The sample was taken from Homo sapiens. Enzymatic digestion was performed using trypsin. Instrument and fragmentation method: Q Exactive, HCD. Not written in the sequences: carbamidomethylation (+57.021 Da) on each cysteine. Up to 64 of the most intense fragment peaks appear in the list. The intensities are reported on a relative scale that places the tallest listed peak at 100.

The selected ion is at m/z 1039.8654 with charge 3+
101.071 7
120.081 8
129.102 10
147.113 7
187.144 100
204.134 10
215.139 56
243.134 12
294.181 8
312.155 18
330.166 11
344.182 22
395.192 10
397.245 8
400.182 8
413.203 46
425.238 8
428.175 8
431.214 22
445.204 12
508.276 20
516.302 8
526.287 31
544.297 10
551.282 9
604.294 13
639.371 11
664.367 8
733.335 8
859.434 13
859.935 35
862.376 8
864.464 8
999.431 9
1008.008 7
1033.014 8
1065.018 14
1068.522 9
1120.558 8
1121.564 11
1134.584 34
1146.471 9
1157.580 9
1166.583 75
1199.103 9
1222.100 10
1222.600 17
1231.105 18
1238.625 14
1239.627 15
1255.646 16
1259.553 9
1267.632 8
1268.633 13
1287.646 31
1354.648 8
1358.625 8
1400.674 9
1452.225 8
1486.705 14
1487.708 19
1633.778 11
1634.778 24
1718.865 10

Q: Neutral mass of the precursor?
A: Computed: 3116.574 Da. Method: (m/z − 1.00728) × 3.

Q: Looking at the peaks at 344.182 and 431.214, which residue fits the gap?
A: Peak-to-peak difference 87.032; matches serine (S), residue mass 87.032.

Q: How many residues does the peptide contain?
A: A total of 28 residues.

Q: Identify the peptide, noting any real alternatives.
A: TIESILEPVAQQISHLVIM[+15.9949]HEEGEVDGK (99%)

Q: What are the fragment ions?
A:
mz,ion
101.07,imm. Q
129.10,y1-H2O
147.11,y1
187.14,a2
204.13,y2
215.14,b2
243.13,int. IE
312.16,int. IES-H2O
330.17,int. IES
344.18,b3
413.20,b4-H2O
431.21,b4
516.30,a5
526.29,b5-H2O
544.30,b5
604.29,y6
639.37,b6-H2O
733.34,y7
862.38,y8
999.43,y9
1068.52,y19 2+
1134.58,y21-CH4SO 2+
1146.47,y10
1157.58,y21-H2O 2+
1166.58,y21 2+
1199.10,y22-CH4SO 2+
1222.10,y22-H2O 2+
1222.60,y22-NH3 2+
1231.11,y22 2+
1255.65,y23-CH4SO 2+
1259.55,y11
1287.65,y23 2+
1358.63,y12
1452.23,y26 2+
Apparently also in the isolation window: GSSNVFSMFEQAQIQEFK (2+), giving y2 294.18, b5 445.20, y4 551.28, y5 664.37, y9 1120.56, y10 1267.63